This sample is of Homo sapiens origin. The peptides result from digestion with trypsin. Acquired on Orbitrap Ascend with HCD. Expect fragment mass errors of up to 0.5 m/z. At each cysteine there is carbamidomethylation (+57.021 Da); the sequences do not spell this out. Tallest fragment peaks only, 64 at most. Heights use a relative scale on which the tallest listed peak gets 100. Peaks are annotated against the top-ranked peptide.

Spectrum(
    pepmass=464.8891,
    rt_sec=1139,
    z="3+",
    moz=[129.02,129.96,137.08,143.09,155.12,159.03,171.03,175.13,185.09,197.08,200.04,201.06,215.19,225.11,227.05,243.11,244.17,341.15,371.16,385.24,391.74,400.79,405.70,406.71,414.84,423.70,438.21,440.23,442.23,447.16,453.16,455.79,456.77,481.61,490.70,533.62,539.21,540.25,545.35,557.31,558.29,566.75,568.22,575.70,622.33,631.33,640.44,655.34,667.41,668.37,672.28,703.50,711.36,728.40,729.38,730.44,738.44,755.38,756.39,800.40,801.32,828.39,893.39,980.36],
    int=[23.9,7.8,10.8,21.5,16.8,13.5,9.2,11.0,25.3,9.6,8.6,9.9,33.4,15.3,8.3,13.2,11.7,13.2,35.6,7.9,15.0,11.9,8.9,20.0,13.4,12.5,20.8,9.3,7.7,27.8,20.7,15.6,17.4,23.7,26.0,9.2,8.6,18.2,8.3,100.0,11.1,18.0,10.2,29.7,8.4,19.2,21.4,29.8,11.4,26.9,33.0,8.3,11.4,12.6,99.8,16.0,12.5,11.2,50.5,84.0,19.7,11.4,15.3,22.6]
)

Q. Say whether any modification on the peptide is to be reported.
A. Modified: yes (a heavy SILAC label on R12).

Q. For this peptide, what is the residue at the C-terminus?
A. It is arginine (R).

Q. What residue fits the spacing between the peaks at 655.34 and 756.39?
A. The observed gap, 101.05, agrees with the residue mass of threonine (T), 101.05.

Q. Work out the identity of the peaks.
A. {"185.09": "y1 +R[+10.0083]", "453.16": "y3 +MH", "227.05": "y3^2", "568.22": "y4 +D", "655.34": "y5 +S", "756.39": "y6 +T", "893.39": "y7 +H", "447.16": "y7^2", "980.36": "y8 +S", "490.70": "y8^2", "540.25": "y9^2 +V", "575.70": "y10^2 +A", "640.44": "y11^2 +E", "243.11": "b2 +LE", "738.44": "b7", "225.11": "b2-18", "215.19": "a2", "385.24": "a4"}

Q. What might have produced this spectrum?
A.
1) LEAVSHTSDMHR[+10.0083] (prob. 99%)

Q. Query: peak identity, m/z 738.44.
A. The ion b7 accounts for m/z 738.44: the first 7 residues (LEAVSHT), charge 1+.

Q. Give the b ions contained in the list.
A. b2 and b7.